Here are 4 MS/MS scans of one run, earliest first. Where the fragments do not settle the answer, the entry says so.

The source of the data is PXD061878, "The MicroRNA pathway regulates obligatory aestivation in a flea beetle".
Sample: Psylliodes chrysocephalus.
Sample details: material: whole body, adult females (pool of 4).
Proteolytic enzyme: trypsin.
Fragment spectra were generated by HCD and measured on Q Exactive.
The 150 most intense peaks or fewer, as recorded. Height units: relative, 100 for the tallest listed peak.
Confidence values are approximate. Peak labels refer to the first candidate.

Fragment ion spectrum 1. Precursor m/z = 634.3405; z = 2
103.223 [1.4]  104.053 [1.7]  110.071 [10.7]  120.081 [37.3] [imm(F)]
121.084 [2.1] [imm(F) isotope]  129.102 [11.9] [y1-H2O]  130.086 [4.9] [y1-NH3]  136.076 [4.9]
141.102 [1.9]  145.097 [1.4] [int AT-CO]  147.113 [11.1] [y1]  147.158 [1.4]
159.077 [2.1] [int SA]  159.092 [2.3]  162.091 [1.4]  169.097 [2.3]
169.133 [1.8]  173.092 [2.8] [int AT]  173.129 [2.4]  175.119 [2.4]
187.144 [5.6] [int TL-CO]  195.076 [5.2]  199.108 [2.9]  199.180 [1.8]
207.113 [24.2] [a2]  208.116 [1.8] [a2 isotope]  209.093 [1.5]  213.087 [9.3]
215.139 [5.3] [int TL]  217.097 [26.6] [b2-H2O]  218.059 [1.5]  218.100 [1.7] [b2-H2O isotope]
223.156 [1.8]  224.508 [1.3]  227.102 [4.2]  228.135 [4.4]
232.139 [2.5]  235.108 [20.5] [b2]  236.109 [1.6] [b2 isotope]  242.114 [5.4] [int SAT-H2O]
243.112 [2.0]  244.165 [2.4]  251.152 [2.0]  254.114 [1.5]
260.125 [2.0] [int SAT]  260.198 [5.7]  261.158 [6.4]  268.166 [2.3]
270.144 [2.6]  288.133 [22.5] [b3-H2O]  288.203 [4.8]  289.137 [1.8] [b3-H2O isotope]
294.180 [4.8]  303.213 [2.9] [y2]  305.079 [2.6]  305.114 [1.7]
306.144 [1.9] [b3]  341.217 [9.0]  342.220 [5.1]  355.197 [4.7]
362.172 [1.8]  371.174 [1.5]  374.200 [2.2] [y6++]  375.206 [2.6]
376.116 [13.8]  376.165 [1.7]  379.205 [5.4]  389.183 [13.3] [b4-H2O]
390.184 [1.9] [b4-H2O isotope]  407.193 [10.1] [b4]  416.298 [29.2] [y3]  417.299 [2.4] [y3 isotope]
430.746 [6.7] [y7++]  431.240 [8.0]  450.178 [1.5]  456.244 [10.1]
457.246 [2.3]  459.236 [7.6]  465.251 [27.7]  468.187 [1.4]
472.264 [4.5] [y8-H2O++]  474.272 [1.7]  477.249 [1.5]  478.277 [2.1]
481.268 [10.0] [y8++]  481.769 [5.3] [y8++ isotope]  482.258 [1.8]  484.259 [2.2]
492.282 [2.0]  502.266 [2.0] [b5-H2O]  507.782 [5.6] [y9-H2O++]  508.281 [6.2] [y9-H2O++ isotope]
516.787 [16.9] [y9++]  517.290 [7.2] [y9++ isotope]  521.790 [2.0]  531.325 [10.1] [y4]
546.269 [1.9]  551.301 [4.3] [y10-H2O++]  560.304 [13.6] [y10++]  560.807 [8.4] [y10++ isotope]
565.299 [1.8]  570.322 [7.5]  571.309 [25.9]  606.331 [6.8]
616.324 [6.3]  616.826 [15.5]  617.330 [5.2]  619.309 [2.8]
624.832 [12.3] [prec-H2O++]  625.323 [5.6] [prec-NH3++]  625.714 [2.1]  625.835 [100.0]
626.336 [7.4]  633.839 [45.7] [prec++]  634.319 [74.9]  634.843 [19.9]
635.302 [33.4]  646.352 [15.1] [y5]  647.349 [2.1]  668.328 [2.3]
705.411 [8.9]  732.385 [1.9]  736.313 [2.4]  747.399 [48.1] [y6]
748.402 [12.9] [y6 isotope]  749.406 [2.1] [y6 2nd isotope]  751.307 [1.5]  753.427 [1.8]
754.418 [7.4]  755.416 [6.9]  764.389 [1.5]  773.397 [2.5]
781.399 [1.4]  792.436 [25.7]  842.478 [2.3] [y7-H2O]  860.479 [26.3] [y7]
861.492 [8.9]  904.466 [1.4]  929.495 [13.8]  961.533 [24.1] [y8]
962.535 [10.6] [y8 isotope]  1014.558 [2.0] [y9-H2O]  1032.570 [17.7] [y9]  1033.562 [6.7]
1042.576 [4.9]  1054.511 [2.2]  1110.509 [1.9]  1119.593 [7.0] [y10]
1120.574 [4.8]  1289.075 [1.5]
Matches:
- FSATLTDDIRK as its M+1 isotope [99%]
Mods: none | Chemical formula: C55H91N15O19 | Calculated monoisotopic mass: 1265.6616 Da | Observed mass: 1266.666 Da (M+1 peak) | Stretches of unproven order: none

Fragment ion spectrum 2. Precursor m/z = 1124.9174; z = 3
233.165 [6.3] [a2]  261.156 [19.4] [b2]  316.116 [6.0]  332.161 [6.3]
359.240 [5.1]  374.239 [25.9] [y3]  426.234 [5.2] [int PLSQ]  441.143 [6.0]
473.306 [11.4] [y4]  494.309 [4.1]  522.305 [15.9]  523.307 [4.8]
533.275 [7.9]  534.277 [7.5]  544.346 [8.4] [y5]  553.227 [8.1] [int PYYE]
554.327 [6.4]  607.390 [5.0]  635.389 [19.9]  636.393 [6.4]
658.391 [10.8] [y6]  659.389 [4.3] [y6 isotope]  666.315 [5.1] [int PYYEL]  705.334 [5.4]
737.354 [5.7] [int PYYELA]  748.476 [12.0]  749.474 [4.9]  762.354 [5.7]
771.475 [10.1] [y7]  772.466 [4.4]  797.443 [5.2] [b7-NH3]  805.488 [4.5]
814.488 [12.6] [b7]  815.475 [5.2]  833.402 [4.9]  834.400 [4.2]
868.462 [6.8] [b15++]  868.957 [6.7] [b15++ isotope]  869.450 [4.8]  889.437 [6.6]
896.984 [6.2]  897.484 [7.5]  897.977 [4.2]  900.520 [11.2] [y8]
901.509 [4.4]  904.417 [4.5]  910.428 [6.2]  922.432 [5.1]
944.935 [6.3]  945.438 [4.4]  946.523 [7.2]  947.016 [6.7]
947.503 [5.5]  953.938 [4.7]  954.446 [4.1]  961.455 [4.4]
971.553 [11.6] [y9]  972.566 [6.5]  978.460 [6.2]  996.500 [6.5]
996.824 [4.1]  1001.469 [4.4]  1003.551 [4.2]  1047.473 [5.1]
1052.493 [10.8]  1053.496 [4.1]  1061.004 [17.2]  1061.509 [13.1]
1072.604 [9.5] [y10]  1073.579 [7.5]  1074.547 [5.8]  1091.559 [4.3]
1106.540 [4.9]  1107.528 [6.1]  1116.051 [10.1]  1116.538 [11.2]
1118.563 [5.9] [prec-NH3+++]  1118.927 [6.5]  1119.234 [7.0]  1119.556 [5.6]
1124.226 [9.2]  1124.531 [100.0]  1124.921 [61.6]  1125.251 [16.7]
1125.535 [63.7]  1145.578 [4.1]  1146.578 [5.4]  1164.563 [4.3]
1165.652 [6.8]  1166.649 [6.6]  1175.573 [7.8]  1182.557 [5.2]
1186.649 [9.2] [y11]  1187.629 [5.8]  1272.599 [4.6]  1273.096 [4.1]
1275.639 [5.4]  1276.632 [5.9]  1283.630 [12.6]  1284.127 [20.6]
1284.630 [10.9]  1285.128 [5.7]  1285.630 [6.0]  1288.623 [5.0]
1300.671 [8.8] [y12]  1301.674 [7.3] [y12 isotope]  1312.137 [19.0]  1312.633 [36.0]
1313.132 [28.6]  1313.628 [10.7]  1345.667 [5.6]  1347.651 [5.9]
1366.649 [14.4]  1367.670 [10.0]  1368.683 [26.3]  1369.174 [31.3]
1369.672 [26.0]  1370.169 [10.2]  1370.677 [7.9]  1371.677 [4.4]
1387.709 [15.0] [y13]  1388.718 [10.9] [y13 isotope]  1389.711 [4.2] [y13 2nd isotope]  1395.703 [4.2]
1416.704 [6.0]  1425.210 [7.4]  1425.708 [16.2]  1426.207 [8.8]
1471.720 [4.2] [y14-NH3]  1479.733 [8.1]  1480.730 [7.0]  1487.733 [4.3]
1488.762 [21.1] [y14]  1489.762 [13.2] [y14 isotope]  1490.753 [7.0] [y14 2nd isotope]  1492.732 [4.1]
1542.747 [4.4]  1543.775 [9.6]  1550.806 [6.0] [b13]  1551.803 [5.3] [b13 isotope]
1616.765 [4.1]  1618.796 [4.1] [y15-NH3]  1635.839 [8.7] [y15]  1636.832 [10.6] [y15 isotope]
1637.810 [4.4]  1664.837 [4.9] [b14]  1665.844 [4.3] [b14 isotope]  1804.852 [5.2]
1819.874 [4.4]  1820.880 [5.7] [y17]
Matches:
- FIKPLSQPYYELANAFTSNNTAELNAVLNK as its M+2 isotope [98%]
Mods: none | Chemical formula: C154H236N38O47 | Calculated monoisotopic mass: 3369.7245 Da | Observed mass: 3371.730 Da (M+2 peak) | Stretches of unproven order: F1-I2, K3-Q7, P8-A13, L28-K30

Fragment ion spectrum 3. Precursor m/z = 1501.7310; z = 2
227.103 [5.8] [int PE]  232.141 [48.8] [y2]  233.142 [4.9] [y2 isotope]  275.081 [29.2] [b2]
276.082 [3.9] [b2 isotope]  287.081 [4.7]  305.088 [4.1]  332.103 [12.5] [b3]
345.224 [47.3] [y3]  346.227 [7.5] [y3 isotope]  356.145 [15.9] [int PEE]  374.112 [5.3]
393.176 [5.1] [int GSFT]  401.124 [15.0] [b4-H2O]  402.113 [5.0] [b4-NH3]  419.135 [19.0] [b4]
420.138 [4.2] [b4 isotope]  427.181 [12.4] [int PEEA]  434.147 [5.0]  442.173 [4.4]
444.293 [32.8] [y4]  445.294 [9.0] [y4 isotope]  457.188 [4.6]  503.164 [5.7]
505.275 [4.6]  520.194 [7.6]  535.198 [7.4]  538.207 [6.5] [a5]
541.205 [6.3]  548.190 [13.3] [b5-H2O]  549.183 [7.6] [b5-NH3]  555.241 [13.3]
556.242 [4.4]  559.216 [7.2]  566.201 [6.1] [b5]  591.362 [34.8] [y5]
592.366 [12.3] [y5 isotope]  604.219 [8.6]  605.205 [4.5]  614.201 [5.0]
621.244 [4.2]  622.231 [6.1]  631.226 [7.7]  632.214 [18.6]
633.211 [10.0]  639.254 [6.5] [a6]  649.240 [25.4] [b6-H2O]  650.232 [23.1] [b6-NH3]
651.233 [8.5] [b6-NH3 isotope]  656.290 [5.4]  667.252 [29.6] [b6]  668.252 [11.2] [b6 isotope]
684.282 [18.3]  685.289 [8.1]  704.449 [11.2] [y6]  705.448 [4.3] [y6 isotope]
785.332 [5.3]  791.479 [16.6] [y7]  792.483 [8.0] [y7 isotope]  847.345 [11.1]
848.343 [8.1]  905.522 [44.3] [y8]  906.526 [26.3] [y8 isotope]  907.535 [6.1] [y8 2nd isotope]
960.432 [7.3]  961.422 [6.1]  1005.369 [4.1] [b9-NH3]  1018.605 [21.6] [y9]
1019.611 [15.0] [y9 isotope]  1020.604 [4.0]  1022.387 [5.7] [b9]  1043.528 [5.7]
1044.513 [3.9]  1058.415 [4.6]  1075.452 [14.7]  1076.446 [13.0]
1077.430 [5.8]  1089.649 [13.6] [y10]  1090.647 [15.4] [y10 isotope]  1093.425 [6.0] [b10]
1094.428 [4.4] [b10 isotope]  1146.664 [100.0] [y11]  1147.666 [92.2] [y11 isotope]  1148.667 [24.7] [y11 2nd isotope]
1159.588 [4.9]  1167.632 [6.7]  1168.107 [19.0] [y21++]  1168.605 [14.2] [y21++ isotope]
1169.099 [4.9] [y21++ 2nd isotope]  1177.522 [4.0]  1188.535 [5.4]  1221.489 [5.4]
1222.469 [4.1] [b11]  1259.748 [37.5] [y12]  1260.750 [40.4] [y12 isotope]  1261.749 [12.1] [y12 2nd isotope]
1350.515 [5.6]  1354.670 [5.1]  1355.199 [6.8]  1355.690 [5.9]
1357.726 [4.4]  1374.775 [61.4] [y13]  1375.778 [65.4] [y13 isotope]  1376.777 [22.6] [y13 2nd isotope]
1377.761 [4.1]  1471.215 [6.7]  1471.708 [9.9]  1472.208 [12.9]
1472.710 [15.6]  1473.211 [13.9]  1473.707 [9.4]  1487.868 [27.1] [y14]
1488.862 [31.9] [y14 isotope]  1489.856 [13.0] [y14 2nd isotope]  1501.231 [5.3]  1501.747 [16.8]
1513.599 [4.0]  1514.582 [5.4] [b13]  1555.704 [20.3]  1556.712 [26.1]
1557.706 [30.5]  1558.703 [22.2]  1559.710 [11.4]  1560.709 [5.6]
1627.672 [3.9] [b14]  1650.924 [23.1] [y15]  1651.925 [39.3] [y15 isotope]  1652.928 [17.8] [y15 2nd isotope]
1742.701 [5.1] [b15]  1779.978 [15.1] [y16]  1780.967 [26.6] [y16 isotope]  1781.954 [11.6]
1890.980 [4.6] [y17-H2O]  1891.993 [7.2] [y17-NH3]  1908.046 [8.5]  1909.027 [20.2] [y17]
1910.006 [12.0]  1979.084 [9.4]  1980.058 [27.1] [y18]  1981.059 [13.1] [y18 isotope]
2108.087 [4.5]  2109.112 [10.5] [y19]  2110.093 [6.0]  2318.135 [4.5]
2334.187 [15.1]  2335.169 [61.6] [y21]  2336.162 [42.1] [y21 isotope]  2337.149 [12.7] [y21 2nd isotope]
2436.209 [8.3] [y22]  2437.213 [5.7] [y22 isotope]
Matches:
- NC(+57.02)GSFTPEEAQ(+0.98)EYIDIGAINSLFVLGR as its M+1 isotope [55%]
- NC(+57.02)GSFTPEEAQEYIDIGAINSLFVLGR as its M+2 isotope [35%]
The extra dalton could be deamidation or an isotope peak.
Observed mass: 3001.447 Da (M+1 peak)

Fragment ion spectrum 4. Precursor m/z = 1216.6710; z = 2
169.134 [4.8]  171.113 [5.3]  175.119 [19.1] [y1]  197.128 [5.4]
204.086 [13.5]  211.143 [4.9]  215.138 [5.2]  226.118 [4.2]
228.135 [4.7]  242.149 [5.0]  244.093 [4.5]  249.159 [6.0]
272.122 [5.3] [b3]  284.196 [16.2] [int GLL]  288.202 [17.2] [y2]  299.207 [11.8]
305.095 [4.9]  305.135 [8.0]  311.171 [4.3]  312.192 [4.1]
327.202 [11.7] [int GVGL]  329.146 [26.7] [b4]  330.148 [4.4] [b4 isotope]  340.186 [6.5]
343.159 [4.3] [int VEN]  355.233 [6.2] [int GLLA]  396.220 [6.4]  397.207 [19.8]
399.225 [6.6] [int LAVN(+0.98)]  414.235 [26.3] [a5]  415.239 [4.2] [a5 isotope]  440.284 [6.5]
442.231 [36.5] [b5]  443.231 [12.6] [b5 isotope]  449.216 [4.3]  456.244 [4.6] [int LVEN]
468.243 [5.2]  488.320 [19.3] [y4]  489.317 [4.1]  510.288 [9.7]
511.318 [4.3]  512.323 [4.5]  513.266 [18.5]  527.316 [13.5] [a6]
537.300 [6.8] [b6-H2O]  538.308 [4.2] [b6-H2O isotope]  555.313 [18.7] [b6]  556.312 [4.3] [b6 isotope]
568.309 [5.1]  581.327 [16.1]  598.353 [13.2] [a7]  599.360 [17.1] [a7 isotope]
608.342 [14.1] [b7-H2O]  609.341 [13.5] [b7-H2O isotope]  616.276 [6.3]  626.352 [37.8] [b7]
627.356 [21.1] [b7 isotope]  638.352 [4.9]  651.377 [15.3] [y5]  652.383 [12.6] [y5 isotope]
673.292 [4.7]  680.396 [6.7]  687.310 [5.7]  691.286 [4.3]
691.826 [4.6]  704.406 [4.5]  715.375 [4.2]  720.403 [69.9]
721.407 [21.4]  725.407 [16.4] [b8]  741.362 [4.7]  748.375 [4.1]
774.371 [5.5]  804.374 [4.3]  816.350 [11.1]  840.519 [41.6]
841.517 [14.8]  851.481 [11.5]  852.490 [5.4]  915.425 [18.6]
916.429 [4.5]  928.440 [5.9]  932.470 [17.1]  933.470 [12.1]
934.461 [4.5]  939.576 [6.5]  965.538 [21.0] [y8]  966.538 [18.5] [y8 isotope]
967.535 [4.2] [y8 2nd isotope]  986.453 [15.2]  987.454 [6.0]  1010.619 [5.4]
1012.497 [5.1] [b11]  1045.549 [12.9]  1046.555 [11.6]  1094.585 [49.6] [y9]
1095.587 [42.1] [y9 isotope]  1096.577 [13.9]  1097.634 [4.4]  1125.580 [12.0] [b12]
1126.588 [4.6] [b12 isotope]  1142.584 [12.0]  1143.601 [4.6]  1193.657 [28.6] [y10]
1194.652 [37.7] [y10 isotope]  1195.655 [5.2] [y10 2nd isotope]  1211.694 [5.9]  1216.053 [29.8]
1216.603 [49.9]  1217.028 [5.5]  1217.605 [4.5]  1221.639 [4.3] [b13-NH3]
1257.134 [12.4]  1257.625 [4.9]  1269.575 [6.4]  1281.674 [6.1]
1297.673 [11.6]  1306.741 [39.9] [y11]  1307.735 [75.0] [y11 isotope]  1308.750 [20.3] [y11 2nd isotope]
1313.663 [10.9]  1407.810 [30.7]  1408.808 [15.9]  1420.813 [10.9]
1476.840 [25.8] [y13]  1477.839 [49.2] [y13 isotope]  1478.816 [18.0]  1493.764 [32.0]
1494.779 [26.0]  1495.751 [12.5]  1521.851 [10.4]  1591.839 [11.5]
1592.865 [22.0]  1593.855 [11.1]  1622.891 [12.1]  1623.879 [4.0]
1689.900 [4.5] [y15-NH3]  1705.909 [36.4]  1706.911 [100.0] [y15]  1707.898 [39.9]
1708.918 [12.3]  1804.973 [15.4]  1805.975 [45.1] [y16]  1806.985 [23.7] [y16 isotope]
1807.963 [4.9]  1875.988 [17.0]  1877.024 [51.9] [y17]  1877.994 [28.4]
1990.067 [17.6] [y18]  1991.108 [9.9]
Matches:
- DGVGLLAVN(+0.98)DGILVENSIYSILR as its M+1 isotope [45%]
- DGVGLLAVNDGILVENSIYSILR as its M+2 isotope [45%]
The extra dalton could be deamidation or an isotope peak.
Observed mass: 2431.327 Da (M+1 peak)